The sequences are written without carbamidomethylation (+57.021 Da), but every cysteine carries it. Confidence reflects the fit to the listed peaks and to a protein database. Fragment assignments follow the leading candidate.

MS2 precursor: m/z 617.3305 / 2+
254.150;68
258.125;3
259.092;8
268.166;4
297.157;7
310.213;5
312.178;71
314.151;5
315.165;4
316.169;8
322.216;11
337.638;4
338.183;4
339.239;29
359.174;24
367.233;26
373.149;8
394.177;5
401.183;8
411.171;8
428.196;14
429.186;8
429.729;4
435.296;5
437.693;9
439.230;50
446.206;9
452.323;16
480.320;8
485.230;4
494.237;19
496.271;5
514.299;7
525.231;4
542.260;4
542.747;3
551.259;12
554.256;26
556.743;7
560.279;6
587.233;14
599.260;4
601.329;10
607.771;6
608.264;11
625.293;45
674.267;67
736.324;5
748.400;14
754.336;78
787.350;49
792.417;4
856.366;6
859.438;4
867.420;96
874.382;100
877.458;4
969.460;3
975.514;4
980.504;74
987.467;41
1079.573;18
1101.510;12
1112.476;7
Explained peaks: 254.15 b3, 310.21 int. PVL, 338.18 y2, 339.24 a4, 367.23 b4, 439.23 y3, 452.32 a5, 480.32 b5, 554.26 y4, 608.26 y5-NH3, 625.29 y5, 736.32 y6-H2O, 754.34 y6, 867.42 y7, 980.50 y8, 1079.57 y9
Match: GPVLLEAN[Deamidated]TYR (confidence 99%)
Monoisotopic mass: 1232.6401 Da
Matched intensity: 46%
Cleavages seen: 8 of 10
Taxon: Myxococcus xanthus

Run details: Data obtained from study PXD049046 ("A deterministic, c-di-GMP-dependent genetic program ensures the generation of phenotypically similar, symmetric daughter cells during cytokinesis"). The sample was prepared from Myxococcus xanthus. Sample conditions: material: cells; treatment: biotin 100 µM and cephalexin 35 µg/ml; time: 4 h; medium: 1% CTT liquid medium; extract: streptavidin enrichment of biotinylated proteins, on-bead tryptic digest. Proteolysis: trypsin. Spectra were acquired by HCD fragmentation; the instrument was Orbitrap Exploris 480.